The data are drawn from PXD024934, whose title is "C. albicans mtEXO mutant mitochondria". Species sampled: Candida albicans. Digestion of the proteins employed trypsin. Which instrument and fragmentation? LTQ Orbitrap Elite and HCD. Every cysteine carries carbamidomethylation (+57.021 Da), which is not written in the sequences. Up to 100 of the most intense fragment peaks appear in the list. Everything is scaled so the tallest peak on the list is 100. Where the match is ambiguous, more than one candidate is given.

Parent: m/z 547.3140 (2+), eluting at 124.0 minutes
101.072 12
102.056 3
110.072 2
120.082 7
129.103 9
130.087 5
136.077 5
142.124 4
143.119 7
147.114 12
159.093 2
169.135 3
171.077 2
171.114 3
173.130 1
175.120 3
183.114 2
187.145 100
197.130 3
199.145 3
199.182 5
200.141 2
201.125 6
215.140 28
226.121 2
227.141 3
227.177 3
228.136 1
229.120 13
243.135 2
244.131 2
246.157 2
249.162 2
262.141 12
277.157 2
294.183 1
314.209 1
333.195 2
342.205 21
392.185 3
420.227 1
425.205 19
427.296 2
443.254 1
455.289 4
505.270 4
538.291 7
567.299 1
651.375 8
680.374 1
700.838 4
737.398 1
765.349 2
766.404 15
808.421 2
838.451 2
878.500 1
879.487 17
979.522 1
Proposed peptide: TLIDLLYDK [very strong]
PTMs: none; Calculated monoisotopic mass: 1092.6067 Da; Intensity explained: 78%; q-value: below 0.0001; Protein match: Ist2p (IST2, A0A1D8PE41); Residues whose order the peaks leave open: T1-L2
Fragment matches: a2+ at 187.145; b2+ at 215.140; internal LID at 342.205; y3+ at 425.205; y7+ at 879.487; y6+ at 766.404; internal ID at 229.120; y2+ at 262.141; y1+ at 147.114; y1-H2O+ at 129.103; y5+ at 651.375; y4+ at 538.291; internal ID-CO at 201.125; immonium Y at 136.077; y1-NH3+ at 130.087; internal LI-CO at 199.182; internal DLLY at 505.270; internal LIDL at 455.289; internal LYD at 392.185; b2-H2O+ at 197.130; internal LI at 227.177; internal LY-CO at 249.162; internal LY at 277.157; y2-H2O+ at 244.131; b4+ at 443.254